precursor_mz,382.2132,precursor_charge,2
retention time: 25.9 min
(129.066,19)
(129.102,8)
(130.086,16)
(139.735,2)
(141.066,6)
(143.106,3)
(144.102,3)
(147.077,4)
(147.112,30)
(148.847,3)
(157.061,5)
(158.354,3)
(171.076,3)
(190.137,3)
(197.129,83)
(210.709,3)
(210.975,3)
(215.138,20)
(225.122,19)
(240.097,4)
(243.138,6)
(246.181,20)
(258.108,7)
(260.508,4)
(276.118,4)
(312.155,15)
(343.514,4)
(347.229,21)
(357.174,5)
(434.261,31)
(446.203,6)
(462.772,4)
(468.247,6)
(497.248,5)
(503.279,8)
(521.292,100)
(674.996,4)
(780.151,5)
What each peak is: 147.11: y_1+ +K, 246.18: y_2+ +V, 347.23: y_3+ +T, 434.26: y_4+ +S, 521.29: y_5+ +S, 129.10: y_1-H2O+, 130.09: y_1-NH3+, 503.28: y_5-H2O+, 225.12: b_2-H2O+, 312.16: b_3-H2O+, 215.14: a_2+, 258.11: internal SST-H2O, 276.12: internal SST
Possible peptides:
#1 ELSSTVK, probability 99%
Modified residues: none; Formula: C32H58N8O13; Theoretical neutral mass: 762.4123 Da; Precursor mass error: -0.6 ppm; Bond coverage: 5 of 6; Source protein: Intron Large complex component GCFC2 (GCFC2, P16383); Precursor neutral mass: 762.412 Da; Residues the ladder does not order: E1-L2

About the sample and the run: Species: Homo sapiens. The digest was prepared with trypsin. Fragmented by HCD.